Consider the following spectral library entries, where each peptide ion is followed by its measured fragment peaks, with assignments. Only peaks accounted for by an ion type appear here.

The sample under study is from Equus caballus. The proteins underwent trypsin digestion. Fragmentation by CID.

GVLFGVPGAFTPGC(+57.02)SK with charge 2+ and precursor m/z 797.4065
	72.080 [14%] Imm-V
	86.096 [15%] Imm-L/I
	129.100 [8%] a2
	157.097 [5%] b2
	270.181 [17%] b3
	304.164 [7%] internal-FGV
	389.252 [6%] a4
	417.250 [6%] b4
	474.231 [8%] internal-PGAFT
	474.270 [10%] b5
	511.242 [8%] y10 2+
	545.342 [20%] a6
	548.246 [27%] y5
	555.327 [11%] b6-H2O
	573.337 [41%] b6
	649.295 [10%] y6
	662.814 [5%] y13 2+
	924.422 [6%] y9
	1021.473 [100%] y10
	1177.568 [6%] y12
Confidence: 99%